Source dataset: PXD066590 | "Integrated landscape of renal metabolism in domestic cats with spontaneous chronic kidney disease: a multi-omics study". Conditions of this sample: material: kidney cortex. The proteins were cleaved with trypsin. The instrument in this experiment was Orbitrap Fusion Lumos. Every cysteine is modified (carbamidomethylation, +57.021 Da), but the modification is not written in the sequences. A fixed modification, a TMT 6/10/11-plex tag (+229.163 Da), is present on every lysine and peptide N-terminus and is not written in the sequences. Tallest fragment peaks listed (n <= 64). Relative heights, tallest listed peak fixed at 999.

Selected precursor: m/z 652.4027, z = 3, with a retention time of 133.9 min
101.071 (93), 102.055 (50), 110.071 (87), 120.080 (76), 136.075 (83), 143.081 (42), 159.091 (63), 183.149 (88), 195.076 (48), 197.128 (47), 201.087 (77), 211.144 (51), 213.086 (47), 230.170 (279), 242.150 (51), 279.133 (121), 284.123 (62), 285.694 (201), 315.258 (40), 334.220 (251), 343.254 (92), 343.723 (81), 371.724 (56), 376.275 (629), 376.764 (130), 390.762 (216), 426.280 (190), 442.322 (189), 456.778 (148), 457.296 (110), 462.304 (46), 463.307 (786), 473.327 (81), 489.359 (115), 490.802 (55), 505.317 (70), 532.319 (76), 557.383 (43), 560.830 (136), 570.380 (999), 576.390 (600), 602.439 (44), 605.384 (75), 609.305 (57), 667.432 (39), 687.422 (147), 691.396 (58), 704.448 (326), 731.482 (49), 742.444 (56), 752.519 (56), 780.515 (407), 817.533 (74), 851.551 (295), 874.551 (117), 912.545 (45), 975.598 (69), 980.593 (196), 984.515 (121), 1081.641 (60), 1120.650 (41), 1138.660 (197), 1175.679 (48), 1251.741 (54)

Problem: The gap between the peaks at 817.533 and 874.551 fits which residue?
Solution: The distance between the peaks is 57.018, which fits the residue mass of glycine (G), 57.021.

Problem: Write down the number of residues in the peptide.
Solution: 14 amino acid residues.

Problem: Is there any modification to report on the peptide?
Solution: No modifications to list.

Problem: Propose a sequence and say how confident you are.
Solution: {"IVQPLAETGLQLSK": "99%"}

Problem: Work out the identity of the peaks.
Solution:
ion	m/z
immonium Q	101.071
immonium E	102.055
int. PL-CO	183.149
int. AE	201.087
int. PL	211.144
intact tag	230.170
int. LQ	242.150
a1	315.258
b1	343.254
y4-H2O²⁺	343.723
y1	376.275
b2	442.322
y2	463.307
b3	570.380
y3	576.390
b4	667.432
y4-NH3	687.422
y4	704.448
a5	752.519
b5	780.515
y5	817.533
b6	851.551
y6	874.551
y7	975.598
b7	980.593
b8	1081.641
b9-H2O	1120.650
b9	1138.660
y9	1175.679
b10	1251.741

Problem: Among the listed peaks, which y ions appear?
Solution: y1, y2, y3, y4, y5, y6, y7 and y9.

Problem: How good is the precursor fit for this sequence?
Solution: theoretical_mz=652.4029; error=-0.3 ppm.

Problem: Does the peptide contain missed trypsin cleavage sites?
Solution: Count: 0.